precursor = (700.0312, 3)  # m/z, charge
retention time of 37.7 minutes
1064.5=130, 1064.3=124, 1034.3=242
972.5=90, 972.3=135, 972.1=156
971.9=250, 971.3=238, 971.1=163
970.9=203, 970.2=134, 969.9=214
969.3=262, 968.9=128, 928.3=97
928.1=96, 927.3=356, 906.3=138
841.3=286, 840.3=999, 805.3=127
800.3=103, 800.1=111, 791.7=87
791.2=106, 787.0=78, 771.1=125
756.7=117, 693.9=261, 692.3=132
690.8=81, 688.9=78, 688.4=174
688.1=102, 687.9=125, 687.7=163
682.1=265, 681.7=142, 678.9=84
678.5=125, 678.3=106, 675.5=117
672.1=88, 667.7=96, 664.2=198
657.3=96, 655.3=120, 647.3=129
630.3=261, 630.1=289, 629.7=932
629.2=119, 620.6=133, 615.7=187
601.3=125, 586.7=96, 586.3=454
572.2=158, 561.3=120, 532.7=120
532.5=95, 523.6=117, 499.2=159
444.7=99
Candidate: (tmtpro)-AGAGMITQHSS(-h2o)NASPINR (confidence 80%); (tmtpro)-AGAGMITQHS(-h2o)SNASPINR (confidence 5%)
Source protein: SAFB-like transcription modulator (SLTM, Q9NWH9)
Position in protein: 989-1006
Protein's organism: Homo sapiens
Assigned peaks for the leading candidate:
| m/z | ion |
|---|---|
| 499.2 | y4 |
| 657.3 | y6 |
| 771.1 | y7 |
| 840.3 | y8 |
| 927.3 | y9 |
| 1064.5 | y10 |
| 532.7 | y10++ |
| 647.3 | y12++ |
| 692.3 | b5 |
| 805.3 | b6 |
| 906.3 | b7 |
| 1034.3 | b8 |
| 629.7 | b10++ |
| 756.7 | b13++ |
| 800.3 | b14++ |
| 586.3 | y5 or b9++ |
| 664.2 | b11++ or a5 |
| 841.3 | y8 iso1 |
| 928.1 | y9 iso1 |

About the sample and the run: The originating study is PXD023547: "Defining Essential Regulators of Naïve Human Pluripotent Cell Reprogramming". Biological source: Homo sapiens. Dual cross-linking (DSG, formaldehyde), feeder depletion, nuclear chromatin sonication, anti-PCGF3+5 immunoprecipitation, on-bead trypsin digestion, TMT 16-plex labelling (qPLEX-RIME), Orbitrap Fusion Lumos LC-MS/MS; processed in Proteome Discoverer. Protein cleavage by trypsin. For these measurements the instrument was Orbitrap Fusion Lumos and fragmentation was done by CID. MS2 resolution: low (0.5 m/z tolerance).